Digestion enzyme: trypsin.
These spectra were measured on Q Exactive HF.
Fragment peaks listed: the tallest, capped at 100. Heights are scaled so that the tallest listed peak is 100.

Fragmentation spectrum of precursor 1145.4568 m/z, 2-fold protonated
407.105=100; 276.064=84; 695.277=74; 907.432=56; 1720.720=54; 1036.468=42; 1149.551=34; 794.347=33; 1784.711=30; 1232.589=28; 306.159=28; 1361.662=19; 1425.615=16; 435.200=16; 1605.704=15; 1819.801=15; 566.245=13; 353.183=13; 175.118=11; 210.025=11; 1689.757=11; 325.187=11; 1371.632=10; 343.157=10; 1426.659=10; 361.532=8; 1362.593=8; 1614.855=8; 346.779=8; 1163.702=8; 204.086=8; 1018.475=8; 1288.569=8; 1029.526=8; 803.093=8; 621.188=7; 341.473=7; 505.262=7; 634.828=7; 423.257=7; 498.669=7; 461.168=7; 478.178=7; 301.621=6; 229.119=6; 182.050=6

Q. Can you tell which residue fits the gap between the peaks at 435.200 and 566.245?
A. Taking the difference yields 131.045, in agreement with methionine (M), residue mass 131.040.

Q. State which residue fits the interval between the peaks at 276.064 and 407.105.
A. The step is 131.041; methionine (M) has residue mass 131.040 and matches it.

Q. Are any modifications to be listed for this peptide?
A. Yes, this peptide has carbamidomethylation on C1 and oxidation on M9.

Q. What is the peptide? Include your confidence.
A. C[Carbamidomethyl]DMVDDEEM[Oxidation]LELVEMEMR
Est. probability: 99%

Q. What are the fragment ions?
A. 175.118 -> y1, 276.064 -> b2, 306.159 -> y2, 407.105 -> b3, 435.200 -> y3, 461.168 -> int DMVD, 566.245 -> y4, 621.188 -> b5, 695.277 -> y5, 794.347 -> y6, 907.432 -> y7, 1018.475 -> y8-18, 1036.468 -> y8, 1149.551 -> y9, 1232.589 -> y10-64, 1425.615 -> y11, 1605.704 -> y13-64, 1720.720 -> y14-64, 1784.711 -> y14, 1819.801 -> y15-64